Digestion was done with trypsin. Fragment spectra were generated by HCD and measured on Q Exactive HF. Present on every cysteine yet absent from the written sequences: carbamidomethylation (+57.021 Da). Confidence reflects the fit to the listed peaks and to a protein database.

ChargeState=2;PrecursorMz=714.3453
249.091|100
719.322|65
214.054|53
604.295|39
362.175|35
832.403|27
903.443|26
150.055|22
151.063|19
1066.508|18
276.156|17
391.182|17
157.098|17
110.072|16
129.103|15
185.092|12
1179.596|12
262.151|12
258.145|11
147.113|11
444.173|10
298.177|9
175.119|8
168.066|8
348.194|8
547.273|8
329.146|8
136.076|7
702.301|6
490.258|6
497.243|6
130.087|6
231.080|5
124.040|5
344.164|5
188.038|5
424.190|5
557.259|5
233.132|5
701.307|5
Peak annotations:
| m/z | ion |
|---|---|
| 147.11 | y1 |
| 276.16 | y2 |
| 391.18 | y3 |
| 547.27 | y5 |
| 604.30 | y6 |
| 719.32 | y7 |
| 832.40 | y8 |
| 903.44 | y9 |
| 1066.51 | y10 |
| 1179.60 | y11 |
| 249.09 | b2 |
| 362.18 | b3 |
| 129.10 | y1-H2O |
| 130.09 | y1-NH3 |
| 258.15 | y2-H2O |
| 701.31 | y7-H2O |
| 702.30 | y7-NH3 |
| 185.09 | b2-CH4SO |
| 231.08 | b2-H2O |
| 298.18 | b3-CH4SO |
| 344.16 | b3-H2O |
| 157.10 | GV internal |
| 329.15 | N[Deamidated]GGV internal |
| 348.19 | LYA internal |
| 424.19 | M[Oxidation]LY internal |
| 136.08 | Imm-Y |
Peptide candidates:
1. TM[Oxidation]LYAIN[Deamidated]GGVDEK	0.90
Mods: oxidation on M2 and deamidation on N7
Mass error: +7.7 ppm
Backbone bonds with an ion: 10 of 12
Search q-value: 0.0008
Neutral mass: 1426.676 Da